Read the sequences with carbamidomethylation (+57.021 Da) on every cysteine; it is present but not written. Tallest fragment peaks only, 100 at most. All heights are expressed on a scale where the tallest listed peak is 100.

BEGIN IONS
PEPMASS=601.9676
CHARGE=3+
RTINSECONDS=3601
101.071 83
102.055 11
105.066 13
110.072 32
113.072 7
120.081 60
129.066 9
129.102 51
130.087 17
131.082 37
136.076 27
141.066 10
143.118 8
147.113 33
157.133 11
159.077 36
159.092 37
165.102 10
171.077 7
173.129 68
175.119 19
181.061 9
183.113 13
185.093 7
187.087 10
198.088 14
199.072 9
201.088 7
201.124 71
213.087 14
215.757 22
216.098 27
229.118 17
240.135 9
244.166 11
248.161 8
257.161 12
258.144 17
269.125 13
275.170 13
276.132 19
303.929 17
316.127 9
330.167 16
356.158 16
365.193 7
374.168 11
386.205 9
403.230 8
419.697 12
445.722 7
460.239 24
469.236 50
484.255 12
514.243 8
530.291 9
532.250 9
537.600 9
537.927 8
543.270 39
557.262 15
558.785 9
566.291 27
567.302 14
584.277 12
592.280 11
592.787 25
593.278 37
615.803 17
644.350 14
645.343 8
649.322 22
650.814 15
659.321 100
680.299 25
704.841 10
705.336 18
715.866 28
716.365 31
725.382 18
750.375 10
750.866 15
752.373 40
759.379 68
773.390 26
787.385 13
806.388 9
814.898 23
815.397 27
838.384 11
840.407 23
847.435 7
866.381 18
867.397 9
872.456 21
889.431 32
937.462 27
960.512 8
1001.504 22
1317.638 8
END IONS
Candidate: ASQSISNNLHWYQQK, near certain
PTMs: none; Chemical formula: C79H118N24O25; Theoretical neutral mass: 1802.8700 Da; Precursor error: +6.1 ppm; Explained intensity: 48%; Neutral mass: 1802.881 Da
Assignments: immonium Q = 101.071; immonium H = 110.072; y1-H2O = 129.102; y1-NH3 = 130.087; a2 = 131.082; immonium Y = 136.076; b2-H2O = 141.066; y1 = 147.113; b2 = 159.077; immonium W = 159.092; y2-H2O = 257.161; y2-NH3 = 258.144; b3-H2O = 269.125; y2 = 275.170; internal SNN = 316.127; b4-H2O = 356.158; internal NLH = 365.193; b4 = 374.168; y3-NH3 = 386.205; y3 = 403.230; b5-H2O = 469.236; b6-NH3 = 557.262; y8^2 = 558.785; y4 = 566.291; y9^2 = 615.803; y10-NH3^2 = 650.814; y10^2 = 659.321; y11^2 = 715.866; y11^2 iso1 = 716.365; y12-H2O^2 = 750.375; y12-NH3^2 = 750.866; y5 = 752.373; y12^2 = 759.379; y13-NH3^2 = 814.898; y13-NH3^2 iso1 = 815.397; y6 = 889.431; y10 = 1317.638

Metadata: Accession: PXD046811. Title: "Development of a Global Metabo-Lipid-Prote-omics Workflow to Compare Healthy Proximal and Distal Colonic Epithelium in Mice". The sample analysed here came from Mus musculus. Sample conditions: genotype: wild type; health: healthy. Proteins were proteolysed with trypsin. Spectra were recorded on Q Exactive HF-X using HCD fragmentation.